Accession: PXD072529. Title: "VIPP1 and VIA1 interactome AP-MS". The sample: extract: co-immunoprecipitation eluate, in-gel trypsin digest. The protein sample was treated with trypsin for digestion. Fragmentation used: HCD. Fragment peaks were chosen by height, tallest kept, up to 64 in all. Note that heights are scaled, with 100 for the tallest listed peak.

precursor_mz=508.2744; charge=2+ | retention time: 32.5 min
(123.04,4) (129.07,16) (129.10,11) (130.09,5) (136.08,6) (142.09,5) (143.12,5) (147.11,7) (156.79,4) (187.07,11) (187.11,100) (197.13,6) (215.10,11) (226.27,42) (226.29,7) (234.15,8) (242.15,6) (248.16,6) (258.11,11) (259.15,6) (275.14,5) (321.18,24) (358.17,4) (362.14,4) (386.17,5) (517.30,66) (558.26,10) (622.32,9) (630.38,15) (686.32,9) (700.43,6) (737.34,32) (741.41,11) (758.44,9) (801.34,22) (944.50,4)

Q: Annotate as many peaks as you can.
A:
147.11	y1 +K
234.15	y2 +S
321.18	y3 +S
517.30	y5 +PV
259.15	y5++
630.38	y6 +L
758.44	y7 +Q
944.50	y9 +GE
129.07	b2 +AG
258.11	b3 +E
386.17	b4 +Q
129.10	y1-H2O
130.09	y1-NH3
741.41	y7-NH3

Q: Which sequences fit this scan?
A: AGEQLPVSSK, very high, 99%

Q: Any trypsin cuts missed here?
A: Missed cleavages: none.

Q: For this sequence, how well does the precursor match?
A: With a calculated m/z of 508.2746, the error comes to -0.3 ppm.